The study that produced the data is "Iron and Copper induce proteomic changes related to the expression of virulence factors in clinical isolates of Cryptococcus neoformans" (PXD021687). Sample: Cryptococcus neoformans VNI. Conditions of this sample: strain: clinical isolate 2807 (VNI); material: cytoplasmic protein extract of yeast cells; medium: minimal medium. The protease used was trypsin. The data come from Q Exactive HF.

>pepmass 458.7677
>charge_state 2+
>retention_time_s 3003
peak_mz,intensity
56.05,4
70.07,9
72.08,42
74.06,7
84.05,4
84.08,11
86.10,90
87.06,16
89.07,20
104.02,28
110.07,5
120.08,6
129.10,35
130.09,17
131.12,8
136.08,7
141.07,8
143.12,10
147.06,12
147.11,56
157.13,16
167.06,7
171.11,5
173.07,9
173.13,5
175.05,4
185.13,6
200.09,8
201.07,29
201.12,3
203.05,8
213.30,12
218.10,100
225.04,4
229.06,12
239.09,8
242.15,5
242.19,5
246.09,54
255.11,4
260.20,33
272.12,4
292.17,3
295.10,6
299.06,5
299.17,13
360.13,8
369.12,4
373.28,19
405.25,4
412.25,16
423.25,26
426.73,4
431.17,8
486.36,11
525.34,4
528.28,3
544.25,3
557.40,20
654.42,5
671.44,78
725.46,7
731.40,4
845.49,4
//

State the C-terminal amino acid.
Lysine, i.e. K.

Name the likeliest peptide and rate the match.
#1 AAC[Carbamidomethyl]QLILK | 98%

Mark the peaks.
- immonium L/I, 86.10
- y1, 147.11
- y1-H2O, 129.10
- y2, 260.20
- y7 2+, 423.25
- y3, 373.28
- y1-NH3, 130.09
- immonium K-NH3, 84.08
- y4, 486.36
- b4, 431.17
- int AC[Carbamidomethyl]Q, 360.13
- y2-H2O, 242.19
- y7, 845.49
- immonium Q-NH3, 84.05
- b5, 544.25

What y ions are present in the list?
y1, y2, y3, y4 and y7.

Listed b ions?
b4 and b5.